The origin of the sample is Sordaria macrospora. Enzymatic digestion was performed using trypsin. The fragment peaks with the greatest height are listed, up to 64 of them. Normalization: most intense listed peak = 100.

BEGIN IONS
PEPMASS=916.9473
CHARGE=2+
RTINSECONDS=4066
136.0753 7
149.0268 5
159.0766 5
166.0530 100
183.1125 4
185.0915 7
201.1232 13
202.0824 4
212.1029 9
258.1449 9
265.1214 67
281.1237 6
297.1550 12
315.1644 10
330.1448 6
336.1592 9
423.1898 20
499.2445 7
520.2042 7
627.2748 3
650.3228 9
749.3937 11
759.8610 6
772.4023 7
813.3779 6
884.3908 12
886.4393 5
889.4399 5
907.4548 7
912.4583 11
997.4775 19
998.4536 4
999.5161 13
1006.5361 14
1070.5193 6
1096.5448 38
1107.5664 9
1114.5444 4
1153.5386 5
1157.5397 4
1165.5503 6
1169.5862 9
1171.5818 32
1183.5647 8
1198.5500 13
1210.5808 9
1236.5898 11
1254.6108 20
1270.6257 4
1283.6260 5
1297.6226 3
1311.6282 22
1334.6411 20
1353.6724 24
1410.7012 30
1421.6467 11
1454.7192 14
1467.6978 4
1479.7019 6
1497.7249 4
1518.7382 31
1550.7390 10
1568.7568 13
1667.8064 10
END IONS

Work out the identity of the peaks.
y1 166.0530
y2 265.1214
y10-H2O 1096.5448
y11 1171.5818
y14 1518.7382
b13 1410.7012
b12 1311.6282
y12 1334.6411
y4 423.1898
y14-CH4SO 1454.7192
b11 1198.5500
b15 1568.7568
y9 999.5161
b2 201.1232
b3-H2O 297.1550
y13 1421.6467
b16 1667.8064
b3 315.1644
b15-H2O 1550.7390
int NP 212.1029
int VSA 258.1449
y3 336.1592
y7 772.4023
int PSYGD 520.2042
imm(Y) 136.0753
b5 499.2445
int PS 185.0915
y14++ 759.8610
b14-H2O 1479.7019
y8 886.4393
a12 1283.6260
int SA 159.0766
int SN 202.0824
y10 1114.5444
b14 1497.7249
b2-H2O 183.1125

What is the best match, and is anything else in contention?
#1 LSNPSYGDLNHLVSAVM(+15.99) | 99%

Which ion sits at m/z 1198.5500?
That peak, m/z 1198.5500, is b11: the first 11 residues (LSNPSYGDLNH), charge 1+.